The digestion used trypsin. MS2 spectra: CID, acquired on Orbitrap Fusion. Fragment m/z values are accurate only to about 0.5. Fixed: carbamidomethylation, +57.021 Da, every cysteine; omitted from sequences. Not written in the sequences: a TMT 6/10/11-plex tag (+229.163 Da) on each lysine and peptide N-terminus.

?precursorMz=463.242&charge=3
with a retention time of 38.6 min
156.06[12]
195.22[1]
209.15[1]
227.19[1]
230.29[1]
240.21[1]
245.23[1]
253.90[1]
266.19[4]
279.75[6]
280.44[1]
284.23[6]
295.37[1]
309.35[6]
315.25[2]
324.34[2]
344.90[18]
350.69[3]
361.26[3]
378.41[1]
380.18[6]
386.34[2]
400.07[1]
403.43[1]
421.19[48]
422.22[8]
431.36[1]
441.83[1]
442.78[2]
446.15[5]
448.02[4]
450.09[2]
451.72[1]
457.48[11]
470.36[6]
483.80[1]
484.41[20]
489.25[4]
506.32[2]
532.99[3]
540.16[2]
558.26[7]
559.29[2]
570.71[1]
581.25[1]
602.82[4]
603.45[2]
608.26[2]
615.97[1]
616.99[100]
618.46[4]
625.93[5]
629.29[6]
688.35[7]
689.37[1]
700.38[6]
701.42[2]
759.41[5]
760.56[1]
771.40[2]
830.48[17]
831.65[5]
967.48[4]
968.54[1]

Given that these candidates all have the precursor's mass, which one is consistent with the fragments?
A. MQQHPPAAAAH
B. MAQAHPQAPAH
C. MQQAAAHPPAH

C. Match counts for b and y ions: 9 for A, 7 for B and 23 for C.

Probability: 99%
Matched peaks: 616.99 = b10++ | 421.19 = y4+ | 484.41 = b7++ | 344.90 = b4++ | 830.48 = b6+ | 156.06 = y1+ | 457.48 = parent-H2O+++ | 422.22 = y4+ isotope | 558.26 = y5+ | 688.35 = b4+ | 700.38 = y7+ | 279.75 = y5++ | 629.29 = y6+ | 380.18 = b5++ | 759.41 = b5+ | 831.65 = b6+ isotope | 489.25 = b2+ | 967.48 = b7+ | 350.69 = y7++ | 532.99 = b8++ | 361.26 = b1+ | 386.34 = y8++ | 701.42 = y7+ isotope | 315.25 = y6++ | 771.40 = y8+ | 559.29 = y5+ isotope | 968.54 = b7+ isotope | 689.37 = b4+ isotope | 760.56 = b5+ isotope